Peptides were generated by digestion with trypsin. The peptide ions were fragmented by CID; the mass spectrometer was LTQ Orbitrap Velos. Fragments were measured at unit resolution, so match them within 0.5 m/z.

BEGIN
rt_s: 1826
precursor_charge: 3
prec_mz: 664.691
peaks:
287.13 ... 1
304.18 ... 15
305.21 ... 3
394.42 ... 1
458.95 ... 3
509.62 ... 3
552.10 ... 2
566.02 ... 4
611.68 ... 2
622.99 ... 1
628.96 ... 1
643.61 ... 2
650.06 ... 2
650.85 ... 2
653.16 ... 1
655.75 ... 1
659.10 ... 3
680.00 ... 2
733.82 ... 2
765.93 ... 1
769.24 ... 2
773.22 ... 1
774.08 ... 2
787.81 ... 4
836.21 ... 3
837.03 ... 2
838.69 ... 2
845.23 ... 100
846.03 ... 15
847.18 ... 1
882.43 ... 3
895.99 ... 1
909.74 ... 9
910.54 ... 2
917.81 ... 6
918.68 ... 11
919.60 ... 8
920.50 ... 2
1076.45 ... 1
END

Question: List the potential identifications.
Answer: (tmt)-SIK(tmt)ETIC(nem)SQDER [firm]

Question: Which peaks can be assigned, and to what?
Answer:
  304.18 y2 +ER
  458.95 b4^2
  509.62 b5^2 +T
  566.02 b6^2 +I
  845.23 b10^2
  909.74 b11^2 +E

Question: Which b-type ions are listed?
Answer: b4, b5, b6, b10 and b11.

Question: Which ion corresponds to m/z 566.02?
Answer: At m/z 566.02 the ion is b6^2, which denotes the first 6 residues (SIKETI), charge 2+.